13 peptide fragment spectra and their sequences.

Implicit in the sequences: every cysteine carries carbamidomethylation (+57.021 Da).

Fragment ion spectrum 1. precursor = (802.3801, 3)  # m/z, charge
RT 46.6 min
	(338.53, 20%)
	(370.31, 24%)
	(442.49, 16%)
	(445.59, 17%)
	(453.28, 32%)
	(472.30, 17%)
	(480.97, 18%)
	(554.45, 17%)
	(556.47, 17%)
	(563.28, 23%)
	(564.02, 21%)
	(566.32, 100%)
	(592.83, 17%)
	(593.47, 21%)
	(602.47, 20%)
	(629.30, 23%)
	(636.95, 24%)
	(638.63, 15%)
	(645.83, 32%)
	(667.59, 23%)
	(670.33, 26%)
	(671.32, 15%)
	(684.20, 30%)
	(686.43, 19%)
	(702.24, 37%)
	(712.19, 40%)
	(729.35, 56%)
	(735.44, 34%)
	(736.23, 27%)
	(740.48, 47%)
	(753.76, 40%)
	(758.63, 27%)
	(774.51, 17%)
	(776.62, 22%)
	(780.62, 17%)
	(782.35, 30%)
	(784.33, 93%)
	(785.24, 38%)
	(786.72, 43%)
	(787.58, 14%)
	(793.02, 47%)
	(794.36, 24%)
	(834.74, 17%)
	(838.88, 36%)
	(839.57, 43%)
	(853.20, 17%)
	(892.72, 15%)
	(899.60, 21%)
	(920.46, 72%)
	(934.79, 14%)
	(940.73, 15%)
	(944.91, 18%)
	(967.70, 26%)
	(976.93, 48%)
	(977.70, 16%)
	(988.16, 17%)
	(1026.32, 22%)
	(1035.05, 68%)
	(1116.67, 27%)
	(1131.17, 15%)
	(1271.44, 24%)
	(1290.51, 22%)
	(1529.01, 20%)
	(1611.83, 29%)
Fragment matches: 453.28 is y3+ +DYR | 566.32 is y4+ +I | 729.35 is y5+ +Y | 899.60 is y7+ +GL | 944.91 is y16++ | 702.24 is b8+ | 1290.51 is b13+ | 645.83 is b13++ | 753.76 is b15++ +SE | 838.88 is b17++ +GL | 920.46 is b18++ +Y | 976.93 is b19++ +I | 563.28 is b12-H2O++ | 636.95 is b13-H2O++ | 782.35 is b16++ or b9-NH3+
Suggested sequence: LTGGSTGQPQDTFSEGLYIDYR
Chance of being right: 90%
Elemental formula: C105H157N27O38
Precursor mass error: +0.1 ppm
Intensity explained: 32%
Measured neutral mass: 2404.118 Da

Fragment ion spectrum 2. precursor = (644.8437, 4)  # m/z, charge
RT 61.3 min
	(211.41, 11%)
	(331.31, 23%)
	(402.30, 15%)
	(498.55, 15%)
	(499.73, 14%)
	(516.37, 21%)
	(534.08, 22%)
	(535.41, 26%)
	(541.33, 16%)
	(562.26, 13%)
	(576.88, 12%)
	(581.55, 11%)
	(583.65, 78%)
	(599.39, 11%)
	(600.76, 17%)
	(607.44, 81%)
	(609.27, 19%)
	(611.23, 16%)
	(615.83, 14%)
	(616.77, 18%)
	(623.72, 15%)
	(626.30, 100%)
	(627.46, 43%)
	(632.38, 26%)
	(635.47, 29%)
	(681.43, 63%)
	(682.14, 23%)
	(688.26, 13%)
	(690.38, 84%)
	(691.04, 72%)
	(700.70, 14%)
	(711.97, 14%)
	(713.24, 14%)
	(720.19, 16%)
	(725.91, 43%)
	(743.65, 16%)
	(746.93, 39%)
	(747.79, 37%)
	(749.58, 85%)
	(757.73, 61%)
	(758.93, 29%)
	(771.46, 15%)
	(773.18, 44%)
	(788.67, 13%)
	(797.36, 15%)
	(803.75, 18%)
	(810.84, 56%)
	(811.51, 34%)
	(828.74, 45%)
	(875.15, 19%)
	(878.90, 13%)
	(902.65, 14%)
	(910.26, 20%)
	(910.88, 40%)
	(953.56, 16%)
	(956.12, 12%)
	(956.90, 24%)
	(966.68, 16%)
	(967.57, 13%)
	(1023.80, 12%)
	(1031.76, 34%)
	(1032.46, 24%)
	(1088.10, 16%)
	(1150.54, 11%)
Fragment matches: 331.31 is y3+ +ALK | 402.30 is y4+ +A | 757.73 is y7+ +LEL | 828.74 is y8+ +A | 956.90 is y9+ +Q | 953.56 is b10+ | 626.30 is b13++ +PIS | 690.38 is b14++ +E | 746.93 is b15++ +I | 875.15 is b17++ +QQ | 910.88 is b18++ +A | 1031.76 is b20++ +LE | 1088.10 is b21++ +L | 498.55 is y5-NH3+ | 749.58 is b8-H2O+ | 758.93 is y7+ isotope
Suggested sequence: LGVGESSHGEPISEIQQALELAALK
Chance of being right: 90%
Elemental formula: C112H186N30O39
Precursor mass error: -1.4 ppm
Intensity explained: 36%
Measured neutral mass: 2575.346 Da

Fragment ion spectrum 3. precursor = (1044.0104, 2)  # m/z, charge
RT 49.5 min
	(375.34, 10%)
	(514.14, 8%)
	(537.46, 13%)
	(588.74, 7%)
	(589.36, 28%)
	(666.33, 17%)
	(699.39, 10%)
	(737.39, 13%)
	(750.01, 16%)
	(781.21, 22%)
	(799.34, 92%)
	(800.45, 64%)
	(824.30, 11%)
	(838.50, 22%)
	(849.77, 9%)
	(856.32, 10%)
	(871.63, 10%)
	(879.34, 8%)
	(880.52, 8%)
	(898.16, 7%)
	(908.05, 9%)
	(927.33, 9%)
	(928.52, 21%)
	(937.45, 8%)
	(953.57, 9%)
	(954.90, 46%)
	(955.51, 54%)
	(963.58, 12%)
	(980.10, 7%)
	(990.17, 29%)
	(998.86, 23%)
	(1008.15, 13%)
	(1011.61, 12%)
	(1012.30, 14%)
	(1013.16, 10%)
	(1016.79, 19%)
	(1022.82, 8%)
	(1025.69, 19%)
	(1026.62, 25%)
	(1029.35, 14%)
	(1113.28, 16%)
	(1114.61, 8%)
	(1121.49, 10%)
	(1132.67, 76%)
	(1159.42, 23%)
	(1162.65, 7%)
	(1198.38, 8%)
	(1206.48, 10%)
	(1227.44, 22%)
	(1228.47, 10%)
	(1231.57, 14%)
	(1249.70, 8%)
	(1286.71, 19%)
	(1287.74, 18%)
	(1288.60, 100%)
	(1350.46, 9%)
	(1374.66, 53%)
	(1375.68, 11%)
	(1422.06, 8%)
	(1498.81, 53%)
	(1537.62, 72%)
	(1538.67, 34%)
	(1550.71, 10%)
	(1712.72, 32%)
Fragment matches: 375.34 is y3+ +DIK | 928.52 is y8+ | 1132.67 is y10+ +GF | 1231.57 is y11+ +V | 1288.60 is y12+ +G | 1498.81 is y14+ +PI | 750.01 is y14++ | 871.63 is y17++ +GGE | 589.36 is b6+ | 799.34 is b8+ +PI | 856.32 is b9+ +G | 955.51 is b10+ +V | 1012.30 is b11+ +G | 1159.42 is b12+ +F | 1712.72 is b17+ | 1114.61 is y10-H2O+ | 781.21 is b8-H2O+ | 838.50 is b9-H2O+ | 937.45 is b10-H2O+ | 1013.16 is b11+ isotope
Suggested sequence: (pyro)-QSM(ox)GGEPIGVGFQPTNIDIK
Chance of being right: 90%
Elemental formula: C91H143N23O31S
Precursor mass error: +1.0 ppm
Intensity explained: 45%
Measured neutral mass: 2086.006 Da

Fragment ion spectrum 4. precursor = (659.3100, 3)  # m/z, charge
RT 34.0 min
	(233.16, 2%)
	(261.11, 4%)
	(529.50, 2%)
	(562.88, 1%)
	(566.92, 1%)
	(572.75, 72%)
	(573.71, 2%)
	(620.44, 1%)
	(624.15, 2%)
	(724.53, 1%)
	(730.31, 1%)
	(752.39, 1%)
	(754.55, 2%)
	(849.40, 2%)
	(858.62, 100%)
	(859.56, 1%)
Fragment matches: 858.62 is y16++ | 572.75 is y16+++ | 261.11 is b2+ +FL
Suggested sequence: FLPDYTDGHEASNPSGLR
Chance of being right: 90%
Elemental formula: C86H126N24O30
Precursor mass error: +0.5 ppm
Intensity explained: 90%
Measured neutral mass: 1974.908 Da

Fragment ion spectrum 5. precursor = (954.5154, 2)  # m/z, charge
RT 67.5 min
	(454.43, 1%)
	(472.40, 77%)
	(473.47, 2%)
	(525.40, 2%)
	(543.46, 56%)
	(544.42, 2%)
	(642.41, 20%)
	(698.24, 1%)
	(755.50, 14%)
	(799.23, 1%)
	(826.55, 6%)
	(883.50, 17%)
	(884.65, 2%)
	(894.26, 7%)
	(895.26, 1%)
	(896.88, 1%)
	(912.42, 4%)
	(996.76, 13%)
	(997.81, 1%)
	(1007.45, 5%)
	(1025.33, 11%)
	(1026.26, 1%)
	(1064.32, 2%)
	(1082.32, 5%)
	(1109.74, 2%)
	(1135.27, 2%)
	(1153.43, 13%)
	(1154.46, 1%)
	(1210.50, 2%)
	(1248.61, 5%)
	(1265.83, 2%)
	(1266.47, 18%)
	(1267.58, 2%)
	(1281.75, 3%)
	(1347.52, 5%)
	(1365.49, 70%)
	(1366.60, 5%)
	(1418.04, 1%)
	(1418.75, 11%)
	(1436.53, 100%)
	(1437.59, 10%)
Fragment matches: 472.40 is y4+ | 543.46 is y5+ +A | 642.41 is y6+ +V | 755.50 is y7+ +L | 826.55 is y8+ +A | 883.50 is y9+ +G | 996.76 is y10+ +L | 1210.50 is y12+ +TI | 1281.75 is y13+ +A | 912.42 is b8+ | 1025.33 is b9+ +L | 1082.32 is b10+ +G | 1153.43 is b11+ +A | 1266.47 is b12+ +L | 1365.49 is b13+ +V | 1436.53 is b14+ +A | 894.26 is b8-H2O+ | 1007.45 is b9-H2O+ | 1064.32 is b10-H2O+ | 1248.61 is b12-H2O+ | 1347.52 is b13-H2O+ | 1418.75 is b14-H2O+ | 473.47 is y4+ isotope | 544.42 is y5+ isotope | 884.65 is y9+ isotope | 997.81 is y10+ isotope | 1026.26 is b9+ isotope | 1154.46 is b11+ isotope | 1267.58 is b12+ isotope | 1366.60 is b13+ isotope | 1437.59 is b14+ isotope
Suggested sequence: DGYQYATILGALVAPLSR
Chance of being right: 99%
Elemental formula: C87H138N22O26
Precursor mass error: +0.5 ppm
Intensity explained: 97%
Measured neutral mass: 1907.016 Da

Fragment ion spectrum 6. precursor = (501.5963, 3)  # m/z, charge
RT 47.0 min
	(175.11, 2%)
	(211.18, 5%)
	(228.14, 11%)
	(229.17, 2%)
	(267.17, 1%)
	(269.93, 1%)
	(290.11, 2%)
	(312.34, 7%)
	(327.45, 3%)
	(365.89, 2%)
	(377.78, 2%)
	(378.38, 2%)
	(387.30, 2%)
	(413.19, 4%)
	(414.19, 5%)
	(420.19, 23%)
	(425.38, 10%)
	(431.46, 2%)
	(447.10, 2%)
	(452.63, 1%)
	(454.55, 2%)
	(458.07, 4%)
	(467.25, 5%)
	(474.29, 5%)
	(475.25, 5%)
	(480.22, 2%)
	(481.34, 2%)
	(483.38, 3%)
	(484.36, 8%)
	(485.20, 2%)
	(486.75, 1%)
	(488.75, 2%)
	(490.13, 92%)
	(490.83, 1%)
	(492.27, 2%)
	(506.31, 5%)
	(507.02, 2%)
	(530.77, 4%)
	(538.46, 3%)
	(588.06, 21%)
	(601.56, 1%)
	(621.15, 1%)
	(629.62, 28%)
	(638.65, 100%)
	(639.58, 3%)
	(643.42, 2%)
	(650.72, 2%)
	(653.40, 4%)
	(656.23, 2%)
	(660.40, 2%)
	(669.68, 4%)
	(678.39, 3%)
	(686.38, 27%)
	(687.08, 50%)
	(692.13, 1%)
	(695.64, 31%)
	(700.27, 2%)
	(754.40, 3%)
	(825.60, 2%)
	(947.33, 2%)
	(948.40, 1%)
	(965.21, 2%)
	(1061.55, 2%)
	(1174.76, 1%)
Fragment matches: 175.11 is y1+ +R | 425.38 is y3+ +LH | 538.46 is y4+ +L | 653.40 is y5+ +D | 327.45 is y5++ | 754.40 is y6+ +T | 506.31 is y8++ +WA | 588.06 is y9++ +Y | 638.65 is y10++ +T | 695.64 is y11++ +N | 228.14 is b2+ +LN | 492.27 is b4+ +TY | 678.39 is b5+ +W | 483.38 is b8++ +ATD | 629.62 is y10-H2O++ | 420.19 is y10-H2O+++ | 686.38 is y11-H2O++ | 211.18 is b2-NH3+ | 475.25 is b4-NH3+ | 1061.55 is b9-NH3+ | 530.77 is b9-H2O++
Suggested sequence: LNTYWATDLLHR
Chance of being right: 99%
Elemental formula: C69H103N19O19
Precursor mass error: -0.5 ppm
Intensity explained: 55%
Measured neutral mass: 1501.767 Da

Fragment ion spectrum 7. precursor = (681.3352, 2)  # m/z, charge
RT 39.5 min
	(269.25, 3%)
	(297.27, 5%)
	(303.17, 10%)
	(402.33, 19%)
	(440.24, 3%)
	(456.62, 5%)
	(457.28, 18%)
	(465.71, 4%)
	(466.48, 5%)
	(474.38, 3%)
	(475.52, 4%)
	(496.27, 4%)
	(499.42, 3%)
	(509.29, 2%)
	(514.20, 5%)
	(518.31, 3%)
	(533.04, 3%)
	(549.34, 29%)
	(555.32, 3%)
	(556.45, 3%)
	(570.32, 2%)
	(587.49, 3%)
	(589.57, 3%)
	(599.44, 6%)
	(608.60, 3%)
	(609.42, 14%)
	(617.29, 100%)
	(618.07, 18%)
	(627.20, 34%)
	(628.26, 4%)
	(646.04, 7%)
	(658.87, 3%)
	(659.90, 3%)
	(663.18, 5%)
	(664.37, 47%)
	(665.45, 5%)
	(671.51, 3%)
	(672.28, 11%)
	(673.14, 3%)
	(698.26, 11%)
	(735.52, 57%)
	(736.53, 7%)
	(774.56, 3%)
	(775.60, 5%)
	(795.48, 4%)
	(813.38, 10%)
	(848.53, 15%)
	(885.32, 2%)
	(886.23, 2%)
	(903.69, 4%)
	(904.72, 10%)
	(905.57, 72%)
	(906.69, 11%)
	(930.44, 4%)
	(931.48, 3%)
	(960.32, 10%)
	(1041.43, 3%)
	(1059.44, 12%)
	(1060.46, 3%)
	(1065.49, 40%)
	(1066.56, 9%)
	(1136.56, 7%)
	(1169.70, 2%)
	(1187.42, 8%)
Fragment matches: 303.17 is y2+ +QR | 402.33 is y3+ +V | 549.34 is y4+ +F | 664.37 is y5+ +D | 735.52 is y6+ +A | 848.53 is y7+ +L | 905.57 is y8+ +G | 1065.49 is y9+ +C | 1136.56 is y10+ +A | 617.29 is y11++ +P | 297.27 is b4+ | 457.28 is b5+ +C | 514.20 is b6+ +G | 627.20 is b7+ +L | 698.26 is b8+ +A | 813.38 is b9+ +D | 960.32 is b10+ +F | 1059.44 is b11+ +V | 1187.42 is b12+ +Q | 496.27 is b6-H2O+ | 609.42 is b7-H2O+ | 795.48 is b9-H2O+ | 1041.43 is b11-H2O+ | 1169.70 is b12-H2O+ | 269.25 is a4+ | 672.28 is precursor-H2O++ | 628.26 is b7+ isotope | 665.45 is y5+ isotope | 736.53 is y6+ isotope | 906.69 is y8+ isotope | 1060.46 is b11+ isotope | 1066.56 is y9+ isotope
Suggested sequence: AGPACGLADFVQR
Chance of being right: 99%
Elemental formula: C58H92N18O18S
Precursor mass error: +0.1 ppm
Intensity explained: 81%
Measured neutral mass: 1360.656 Da

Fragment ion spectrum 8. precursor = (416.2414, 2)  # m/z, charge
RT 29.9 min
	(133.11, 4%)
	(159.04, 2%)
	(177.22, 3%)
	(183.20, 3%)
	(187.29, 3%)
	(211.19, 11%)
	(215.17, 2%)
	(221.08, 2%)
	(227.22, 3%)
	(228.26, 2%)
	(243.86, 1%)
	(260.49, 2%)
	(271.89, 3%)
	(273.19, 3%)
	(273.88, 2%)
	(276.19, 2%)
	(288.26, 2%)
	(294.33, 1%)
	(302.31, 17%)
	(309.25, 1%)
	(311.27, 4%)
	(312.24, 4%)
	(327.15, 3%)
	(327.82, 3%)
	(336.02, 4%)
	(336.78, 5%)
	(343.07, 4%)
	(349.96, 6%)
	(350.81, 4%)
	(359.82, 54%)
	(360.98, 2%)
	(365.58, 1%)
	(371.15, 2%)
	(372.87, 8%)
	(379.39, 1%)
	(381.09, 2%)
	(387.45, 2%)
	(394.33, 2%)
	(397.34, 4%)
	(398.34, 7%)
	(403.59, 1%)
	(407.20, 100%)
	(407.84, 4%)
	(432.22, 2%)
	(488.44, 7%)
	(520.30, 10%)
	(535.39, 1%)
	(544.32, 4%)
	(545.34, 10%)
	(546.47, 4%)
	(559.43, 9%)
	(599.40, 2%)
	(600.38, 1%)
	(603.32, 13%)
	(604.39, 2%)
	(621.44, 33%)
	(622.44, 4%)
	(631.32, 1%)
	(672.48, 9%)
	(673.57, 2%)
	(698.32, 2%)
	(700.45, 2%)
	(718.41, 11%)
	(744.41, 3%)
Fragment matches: 520.30 is y4+ | 621.44 is y5+ +T | 311.27 is y5++ | 718.41 is y6+ +P | 359.82 is y6++ | 211.19 is b2+ +LP | 312.24 is b3+ +T | 603.32 is y5-H2O+ | 302.31 is y5-H2O++ | 183.20 is a2+ | 397.34 is a4+ | 622.44 is y5+ isotope
Suggested sequence: LPTIMTR
Chance of being right: 99%
Elemental formula: C36H66N10O10S
Precursor mass error: -0.2 ppm
Intensity explained: 39%
Measured neutral mass: 830.468 Da

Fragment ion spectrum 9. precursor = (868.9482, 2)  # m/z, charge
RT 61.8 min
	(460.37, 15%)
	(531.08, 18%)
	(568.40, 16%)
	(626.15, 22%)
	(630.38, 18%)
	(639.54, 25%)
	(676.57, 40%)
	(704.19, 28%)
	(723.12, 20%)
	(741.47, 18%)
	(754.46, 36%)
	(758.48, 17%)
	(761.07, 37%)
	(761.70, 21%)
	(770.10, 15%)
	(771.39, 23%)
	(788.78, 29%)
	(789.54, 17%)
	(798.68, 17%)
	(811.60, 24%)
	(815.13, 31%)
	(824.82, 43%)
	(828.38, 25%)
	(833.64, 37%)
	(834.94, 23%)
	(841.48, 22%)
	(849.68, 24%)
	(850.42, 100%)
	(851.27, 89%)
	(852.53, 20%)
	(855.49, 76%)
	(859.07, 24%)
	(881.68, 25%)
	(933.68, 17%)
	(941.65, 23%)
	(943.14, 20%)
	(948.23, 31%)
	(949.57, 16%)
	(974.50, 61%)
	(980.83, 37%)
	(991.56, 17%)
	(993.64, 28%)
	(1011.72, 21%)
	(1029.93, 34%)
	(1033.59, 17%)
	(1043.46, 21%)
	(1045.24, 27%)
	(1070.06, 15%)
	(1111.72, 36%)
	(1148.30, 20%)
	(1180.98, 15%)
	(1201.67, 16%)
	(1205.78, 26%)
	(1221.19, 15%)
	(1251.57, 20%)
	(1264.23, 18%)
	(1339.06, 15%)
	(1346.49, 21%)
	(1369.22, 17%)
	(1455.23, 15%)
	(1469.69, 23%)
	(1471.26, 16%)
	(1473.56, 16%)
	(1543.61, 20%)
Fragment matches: 1033.59 is y9+ | 1251.57 is y11+ +AF | 626.15 is y11++ | 770.10 is y14++ +DTA | 704.19 is b7+ | 948.23 is b9+ +ML | 1346.49 is b13+ | 1043.46 is b10-H2O+
Suggested sequence: VVDTAAFMLIDAVESR
Chance of being right: 90%
Elemental formula: C76H125N19O25S
Precursor mass error: +0.2 ppm
Intensity explained: 10%
Measured neutral mass: 1735.882 Da

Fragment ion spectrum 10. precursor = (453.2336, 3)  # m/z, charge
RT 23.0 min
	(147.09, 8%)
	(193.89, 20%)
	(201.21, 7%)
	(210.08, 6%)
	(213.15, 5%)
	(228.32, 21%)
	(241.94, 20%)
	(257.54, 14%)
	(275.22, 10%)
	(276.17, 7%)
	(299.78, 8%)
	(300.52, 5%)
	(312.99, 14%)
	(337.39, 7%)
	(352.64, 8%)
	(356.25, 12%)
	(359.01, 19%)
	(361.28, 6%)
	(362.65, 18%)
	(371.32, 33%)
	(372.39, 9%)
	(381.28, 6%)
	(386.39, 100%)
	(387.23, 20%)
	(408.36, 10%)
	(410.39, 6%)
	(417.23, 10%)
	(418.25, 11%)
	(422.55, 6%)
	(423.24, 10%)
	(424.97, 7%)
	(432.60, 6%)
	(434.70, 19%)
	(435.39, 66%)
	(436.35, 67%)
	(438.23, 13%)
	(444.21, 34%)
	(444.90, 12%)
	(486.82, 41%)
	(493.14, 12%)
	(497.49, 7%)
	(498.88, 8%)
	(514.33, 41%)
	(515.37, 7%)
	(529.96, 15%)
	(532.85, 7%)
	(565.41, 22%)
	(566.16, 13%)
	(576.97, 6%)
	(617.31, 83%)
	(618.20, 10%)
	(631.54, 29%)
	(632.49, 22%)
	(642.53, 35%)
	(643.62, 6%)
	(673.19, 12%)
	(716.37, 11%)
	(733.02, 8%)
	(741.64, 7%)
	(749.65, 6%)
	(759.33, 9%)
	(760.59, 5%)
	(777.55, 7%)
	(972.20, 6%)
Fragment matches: 386.39 is y4+ | 193.89 is y4++ | 514.33 is y5+ +Q | 642.53 is y6+ +Q | 741.64 is y7+ +V | 371.32 is y7++ | 529.96 is y10++ +PGY | 565.41 is y11++ +A | 617.31 is b6+ | 716.37 is b7+ +V | 359.01 is b7++ | 486.82 is b9++ +QQ | 436.35 is b5-H2O+ | 201.21 is a2+ | 387.23 is y4+ isotope | 515.37 is y5+ isotope | 618.20 is b6+ isotope | 643.62 is y6+ isotope
Suggested sequence: VEAPGYVQQPGGR
Chance of being right: 99%
Elemental formula: C59H92N18O19
Precursor mass error: +0.3 ppm
Intensity explained: 50%
Measured neutral mass: 1356.679 Da

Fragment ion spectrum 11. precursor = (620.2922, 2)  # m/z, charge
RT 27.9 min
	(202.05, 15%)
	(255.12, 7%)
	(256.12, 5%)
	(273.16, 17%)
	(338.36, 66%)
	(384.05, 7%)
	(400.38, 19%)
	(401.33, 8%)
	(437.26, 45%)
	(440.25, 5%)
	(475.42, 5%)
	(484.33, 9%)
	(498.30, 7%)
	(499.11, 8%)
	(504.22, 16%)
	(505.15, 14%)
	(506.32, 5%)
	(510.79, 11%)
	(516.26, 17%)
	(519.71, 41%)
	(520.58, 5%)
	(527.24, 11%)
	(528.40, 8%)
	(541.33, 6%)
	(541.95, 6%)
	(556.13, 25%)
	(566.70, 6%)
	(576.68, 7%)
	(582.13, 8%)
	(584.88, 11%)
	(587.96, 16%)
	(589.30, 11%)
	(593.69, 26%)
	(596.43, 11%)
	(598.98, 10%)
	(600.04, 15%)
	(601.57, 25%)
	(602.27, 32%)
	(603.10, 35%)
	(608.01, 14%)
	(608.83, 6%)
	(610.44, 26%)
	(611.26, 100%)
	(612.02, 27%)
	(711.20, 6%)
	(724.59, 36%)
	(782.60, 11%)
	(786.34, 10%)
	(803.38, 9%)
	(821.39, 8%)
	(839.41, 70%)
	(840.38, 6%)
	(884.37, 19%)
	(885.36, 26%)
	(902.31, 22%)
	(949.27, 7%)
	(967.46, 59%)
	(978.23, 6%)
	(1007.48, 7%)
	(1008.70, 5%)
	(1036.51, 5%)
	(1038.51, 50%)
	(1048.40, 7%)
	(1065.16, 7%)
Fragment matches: 338.36 is y2+ +YR | 437.26 is y3+ +V | 724.59 is y5+ +TW | 839.41 is y6+ +D | 967.46 is y7+ +Q | 484.33 is y7++ | 1038.51 is y8+ +A | 519.71 is y8++ | 202.05 is b2+ +SN | 273.16 is b3+ +A | 516.26 is b5+ +QD | 803.38 is b7+ +TW | 902.31 is b8+ +V | 821.39 is y6-H2O+ | 510.79 is y8-H2O++ | 255.12 is b3-H2O+ | 384.05 is b4-NH3+ | 498.30 is b5-H2O+ | 499.11 is b5-NH3+ | 786.34 is b7-NH3+ | 884.37 is b8-H2O+ | 885.36 is b8-NH3+ | 1048.40 is b9-NH3+ | 589.30 is a6+ | 611.26 is precursor-H2O++ | 840.38 is y6+ isotope
Suggested sequence: SNAQDTWVYR
Chance of being right: 99%
Elemental formula: C54H78N16O18
Precursor mass error: +1.5 ppm
Intensity explained: 59%
Measured neutral mass: 1238.570 Da

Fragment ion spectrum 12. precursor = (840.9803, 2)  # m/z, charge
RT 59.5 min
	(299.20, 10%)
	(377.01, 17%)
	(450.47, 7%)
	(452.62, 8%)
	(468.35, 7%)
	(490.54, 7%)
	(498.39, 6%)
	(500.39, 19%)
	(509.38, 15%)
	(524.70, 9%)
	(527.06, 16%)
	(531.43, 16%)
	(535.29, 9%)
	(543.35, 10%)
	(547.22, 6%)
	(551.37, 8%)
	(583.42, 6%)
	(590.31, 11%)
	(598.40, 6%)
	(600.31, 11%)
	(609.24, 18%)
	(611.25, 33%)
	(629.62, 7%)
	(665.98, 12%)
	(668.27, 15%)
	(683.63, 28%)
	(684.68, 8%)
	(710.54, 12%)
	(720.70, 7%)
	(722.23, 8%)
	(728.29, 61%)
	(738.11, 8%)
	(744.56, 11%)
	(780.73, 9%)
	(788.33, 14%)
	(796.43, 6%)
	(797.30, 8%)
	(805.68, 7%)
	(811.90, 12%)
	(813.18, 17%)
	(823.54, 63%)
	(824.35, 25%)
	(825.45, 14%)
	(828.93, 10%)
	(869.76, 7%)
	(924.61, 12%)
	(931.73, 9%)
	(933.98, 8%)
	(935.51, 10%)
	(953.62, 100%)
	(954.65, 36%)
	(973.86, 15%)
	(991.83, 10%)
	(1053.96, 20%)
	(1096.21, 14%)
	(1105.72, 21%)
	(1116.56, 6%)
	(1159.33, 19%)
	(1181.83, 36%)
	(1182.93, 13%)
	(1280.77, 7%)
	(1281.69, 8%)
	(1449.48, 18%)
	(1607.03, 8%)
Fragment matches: 953.62 is y9+ | 527.06 is y10++ +V | 1181.83 is y11+ +E | 1280.77 is y12+ +V | 500.39 is b5+ | 728.29 is b7+ +EV | 924.61 is b9+ +PV | 935.51 is y9-H2O+ | 468.35 is y9-H2O++ | 611.25 is b6-H2O+ | 710.54 is b7-H2O+ | 954.65 is y9+ isotope | 1182.93 is y11+ isotope
Suggested sequence: TGEIVEVPVGLELLGR
Chance of being right: 90%
Elemental formula: C75H129N19O24
Precursor mass error: +0.2 ppm
Intensity explained: 36%
Measured neutral mass: 1679.946 Da

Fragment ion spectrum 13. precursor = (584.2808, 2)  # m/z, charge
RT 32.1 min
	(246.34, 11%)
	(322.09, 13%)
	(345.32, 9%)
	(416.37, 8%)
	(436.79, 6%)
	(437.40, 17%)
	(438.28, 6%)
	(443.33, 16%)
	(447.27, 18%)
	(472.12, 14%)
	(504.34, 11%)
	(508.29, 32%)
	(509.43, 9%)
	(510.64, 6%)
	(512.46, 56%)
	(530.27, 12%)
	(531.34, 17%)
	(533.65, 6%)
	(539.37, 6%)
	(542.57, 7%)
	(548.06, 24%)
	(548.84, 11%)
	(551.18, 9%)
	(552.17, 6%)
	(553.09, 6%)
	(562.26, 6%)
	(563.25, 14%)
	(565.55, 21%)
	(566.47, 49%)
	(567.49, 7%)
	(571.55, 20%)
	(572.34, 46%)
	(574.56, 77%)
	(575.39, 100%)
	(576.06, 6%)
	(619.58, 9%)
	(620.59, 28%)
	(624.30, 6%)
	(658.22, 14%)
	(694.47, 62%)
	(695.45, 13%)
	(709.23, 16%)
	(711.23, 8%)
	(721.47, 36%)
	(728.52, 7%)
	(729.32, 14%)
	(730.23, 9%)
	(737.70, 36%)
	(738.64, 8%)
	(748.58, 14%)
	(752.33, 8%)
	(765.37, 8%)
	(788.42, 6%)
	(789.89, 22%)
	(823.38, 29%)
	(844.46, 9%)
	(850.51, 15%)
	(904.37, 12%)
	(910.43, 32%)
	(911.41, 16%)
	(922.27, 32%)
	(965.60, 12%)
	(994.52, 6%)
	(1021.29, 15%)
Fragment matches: 246.34 is y2+ +VK | 345.32 is y3+ +V | 416.37 is y4+ +A | 563.25 is y5+ +F | 620.59 is y6+ +G | 721.47 is y7+ +T | 850.51 is y8+ +E | 965.60 is y9+ +D | 447.27 is b4+ | 548.06 is b5+ +T | 752.33 is b7+ +GF | 823.38 is b8+ +A | 922.27 is b9+ +V | 1021.29 is b10+ +V | 530.27 is b5-H2O+ | 904.37 is b9-H2O+ | 575.39 is precursor-H2O++
Suggested sequence: DSDETGFAVVK
Chance of being right: 99%
Elemental formula: C50H78N12O20
Precursor mass error: +1.3 ppm
Intensity explained: 32%
Measured neutral mass: 1166.547 Da

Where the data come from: Sampled organism(s): Verticillium longisporum. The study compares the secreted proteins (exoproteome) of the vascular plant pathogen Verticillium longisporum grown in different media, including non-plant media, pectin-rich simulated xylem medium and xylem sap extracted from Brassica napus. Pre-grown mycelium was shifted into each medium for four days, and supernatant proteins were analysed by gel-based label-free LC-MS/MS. Proteins were subjected to digestion with trypsin. Instrument = LTQ Orbitrap Velos; fragmentation = CID. Fragments were measured at unit resolution, so match them within 0.5 m/z.